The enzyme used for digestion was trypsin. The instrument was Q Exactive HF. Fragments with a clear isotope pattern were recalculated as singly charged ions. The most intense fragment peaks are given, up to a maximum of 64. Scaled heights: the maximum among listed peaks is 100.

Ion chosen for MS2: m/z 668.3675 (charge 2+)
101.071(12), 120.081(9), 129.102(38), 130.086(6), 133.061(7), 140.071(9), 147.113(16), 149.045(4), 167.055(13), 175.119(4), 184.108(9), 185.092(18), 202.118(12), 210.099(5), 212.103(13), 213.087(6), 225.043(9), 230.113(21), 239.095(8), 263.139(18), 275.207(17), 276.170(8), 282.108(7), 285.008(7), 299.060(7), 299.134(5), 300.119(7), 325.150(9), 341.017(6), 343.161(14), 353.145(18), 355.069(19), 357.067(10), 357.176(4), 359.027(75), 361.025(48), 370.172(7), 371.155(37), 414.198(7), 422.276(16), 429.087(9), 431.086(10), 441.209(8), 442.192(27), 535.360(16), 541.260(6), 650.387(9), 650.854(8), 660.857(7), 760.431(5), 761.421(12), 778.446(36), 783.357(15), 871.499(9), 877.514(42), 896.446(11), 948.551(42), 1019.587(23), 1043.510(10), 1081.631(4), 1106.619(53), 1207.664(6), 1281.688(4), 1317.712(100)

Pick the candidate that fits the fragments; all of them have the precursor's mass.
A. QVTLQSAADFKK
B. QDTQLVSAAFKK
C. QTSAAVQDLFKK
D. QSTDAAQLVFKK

C, sequence QTSAAVQDLFKK. The number of matched b and y ions is 4 for A, 4 for B, 12 for C and 5 for D.

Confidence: very strong
Labelled peaks: 147.113 = y1, 275.207 = y2, 422.276 = y3, 535.360 = y4, 650.387 = y5, 778.446 = y6, 877.514 = y7, 948.551 = y8, 1019.587 = y9, 1106.619 = y10, 1207.664 = y11, 230.113 = b2, 129.102 = y1-H2O, 130.086 = y1-NH3, 760.431 = y6-H2O, 761.421 = y6-NH3, 212.103 = b2-H2O, 213.087 = b2-NH3, 299.134 = b3-H2O, 300.119 = b3-NH3, 370.172 = b4-H2O, 371.155 = b4-NH3, 441.209 = b5-H2O, 442.192 = b5-NH3, 541.260 = b6-NH3, 783.357 = b8-H2O, 896.446 = b9-H2O, 1043.510 = b10-H2O, 101.071 = a1, 202.118 = a2, 276.170 = int(FK), 343.161 = int(VQD), 357.176 = int(QDL), 414.198 = int(AVQD), 120.081 = imm F